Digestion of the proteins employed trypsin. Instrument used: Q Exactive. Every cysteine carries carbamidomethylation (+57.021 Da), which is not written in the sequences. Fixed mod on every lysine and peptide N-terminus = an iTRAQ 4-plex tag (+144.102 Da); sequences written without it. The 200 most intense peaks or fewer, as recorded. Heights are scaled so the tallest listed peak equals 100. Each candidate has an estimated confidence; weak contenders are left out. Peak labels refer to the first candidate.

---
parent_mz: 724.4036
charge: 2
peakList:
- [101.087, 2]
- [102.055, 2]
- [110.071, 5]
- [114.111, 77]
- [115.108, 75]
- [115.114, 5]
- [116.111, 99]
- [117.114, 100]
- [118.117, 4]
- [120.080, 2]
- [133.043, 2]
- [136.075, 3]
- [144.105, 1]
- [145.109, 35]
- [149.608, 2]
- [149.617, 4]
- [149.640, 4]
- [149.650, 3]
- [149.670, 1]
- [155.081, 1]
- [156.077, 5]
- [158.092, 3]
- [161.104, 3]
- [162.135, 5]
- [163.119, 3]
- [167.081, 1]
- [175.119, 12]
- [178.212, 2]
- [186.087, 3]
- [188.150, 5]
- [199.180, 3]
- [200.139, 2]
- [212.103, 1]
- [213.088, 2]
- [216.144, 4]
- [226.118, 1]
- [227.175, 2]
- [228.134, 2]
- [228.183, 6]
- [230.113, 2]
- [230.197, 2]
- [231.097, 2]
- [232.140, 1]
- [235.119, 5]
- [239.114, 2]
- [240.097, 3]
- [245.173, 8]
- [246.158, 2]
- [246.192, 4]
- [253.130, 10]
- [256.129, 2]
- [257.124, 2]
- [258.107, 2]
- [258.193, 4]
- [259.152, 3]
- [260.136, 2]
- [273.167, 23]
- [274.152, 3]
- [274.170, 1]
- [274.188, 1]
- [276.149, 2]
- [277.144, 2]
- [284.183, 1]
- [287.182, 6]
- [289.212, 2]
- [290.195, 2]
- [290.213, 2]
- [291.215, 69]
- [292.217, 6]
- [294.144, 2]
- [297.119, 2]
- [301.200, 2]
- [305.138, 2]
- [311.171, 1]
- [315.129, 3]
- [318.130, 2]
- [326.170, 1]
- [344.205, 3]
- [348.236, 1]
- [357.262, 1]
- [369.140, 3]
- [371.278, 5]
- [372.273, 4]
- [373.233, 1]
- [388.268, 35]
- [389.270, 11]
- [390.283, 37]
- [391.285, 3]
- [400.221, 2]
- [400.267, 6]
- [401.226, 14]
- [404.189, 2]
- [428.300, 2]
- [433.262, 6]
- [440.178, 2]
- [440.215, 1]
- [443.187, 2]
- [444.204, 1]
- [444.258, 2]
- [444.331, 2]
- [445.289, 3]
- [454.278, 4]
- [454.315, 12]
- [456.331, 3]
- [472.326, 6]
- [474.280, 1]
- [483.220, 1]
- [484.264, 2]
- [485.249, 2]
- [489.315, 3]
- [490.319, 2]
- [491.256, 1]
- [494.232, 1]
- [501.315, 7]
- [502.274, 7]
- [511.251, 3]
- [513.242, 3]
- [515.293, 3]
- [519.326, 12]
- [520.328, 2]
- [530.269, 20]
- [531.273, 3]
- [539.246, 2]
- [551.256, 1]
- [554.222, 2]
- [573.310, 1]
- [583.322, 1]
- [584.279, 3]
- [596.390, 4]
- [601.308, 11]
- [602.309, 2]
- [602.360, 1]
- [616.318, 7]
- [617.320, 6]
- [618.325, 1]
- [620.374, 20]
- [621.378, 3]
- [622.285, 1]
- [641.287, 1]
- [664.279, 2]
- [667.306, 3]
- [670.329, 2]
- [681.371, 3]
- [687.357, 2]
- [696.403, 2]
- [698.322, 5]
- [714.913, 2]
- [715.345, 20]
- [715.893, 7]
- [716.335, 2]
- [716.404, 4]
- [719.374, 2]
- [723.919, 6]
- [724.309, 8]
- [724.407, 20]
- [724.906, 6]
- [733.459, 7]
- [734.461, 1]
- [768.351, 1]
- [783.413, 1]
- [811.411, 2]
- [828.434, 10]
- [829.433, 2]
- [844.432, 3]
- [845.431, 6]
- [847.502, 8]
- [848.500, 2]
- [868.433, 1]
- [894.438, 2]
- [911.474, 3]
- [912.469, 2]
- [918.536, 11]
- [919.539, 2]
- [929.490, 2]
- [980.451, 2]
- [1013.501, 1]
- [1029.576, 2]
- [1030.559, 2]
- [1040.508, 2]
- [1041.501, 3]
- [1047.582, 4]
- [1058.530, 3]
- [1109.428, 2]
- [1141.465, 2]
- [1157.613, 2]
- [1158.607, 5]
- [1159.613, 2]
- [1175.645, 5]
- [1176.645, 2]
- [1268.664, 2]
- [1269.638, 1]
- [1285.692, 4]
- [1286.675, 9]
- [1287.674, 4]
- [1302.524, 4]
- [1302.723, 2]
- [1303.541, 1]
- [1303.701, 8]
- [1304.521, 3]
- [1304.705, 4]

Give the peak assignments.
{"291.215": "y1+", "390.283": "y2+", "519.326": "y3+", "620.374": "y4+", "733.459": "y5+", "847.502": "y6+", "918.536": "y7+", "1047.582": "y8+", "1175.645": "y9+", "273.167": "b1+", "401.226": "b2+", "530.269": "b3+", "601.308": "b4+", "715.345": "b5+", "828.434": "b6+", "929.490": "b7+", "1058.530": "b8+", "274.188": "y1-NH3+", "372.273": "y2-H2O+", "501.315": "y3-H2O+", "602.360": "y4-H2O+", "1029.576": "y8-H2O+", "1030.559": "y8-NH3+", "515.293": "y8-H2O++", "1158.607": "y9-NH3+", "513.242": "b3-NH3+", "584.279": "b4-NH3+", "698.322": "b5-NH3+", "811.411": "b6-NH3+", "911.474": "b7-H2O+", "1040.508": "b8-H2O+", "1041.501": "b8-NH3+", "245.173": "a1+", "373.233": "a2+", "502.274": "a3+", "573.310": "a4+", "687.357": "a5+", "715.893": "precursor-NH3++", "724.407": "precursor++", "158.092": "internal AN-CO", "186.087": "internal AN", "200.139": "internal NL-CO", "213.088": "internal TE-H2O", "228.134": "internal NL", "230.113": "internal QE-CO", "231.097": "internal TE", "240.097": "internal QE-H2O", "258.107": "internal QE", "297.119": "internal EAN-H2O", "315.129": "internal EAN", "400.221": "internal ANLT", "443.187": "internal QEAN", "102.055": "imm. E", "145.109": "tag ion", "114.111": "tag reporter", "115.108": "tag reporter", "115.114": "tag reporter", "116.111": "tag reporter", "117.114": "tag reporter", "118.117": "tag reporter isotope", "274.170": "b1+ isotope", "292.217": "y1+ isotope", "391.285": "y2+ isotope", "520.328": "y3+ isotope", "531.273": "b3+ isotope", "602.309": "b4+ isotope", "621.378": "y4+ isotope", "724.906": "precursor++ isotope", "734.461": "y5+ isotope", "829.433": "b6+ isotope", "848.500": "y6+ isotope", "919.539": "y7+ isotope", "1159.613": "y9-NH3+ isotope", "1176.645": "y9+ isotope"}

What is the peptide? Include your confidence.
QQEANLTEVK
Conf.: 0.99

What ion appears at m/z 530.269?
The ion b3+ gives the peak at m/z 530.269; it corresponds to the first 3 residues (QQE), charge 1+.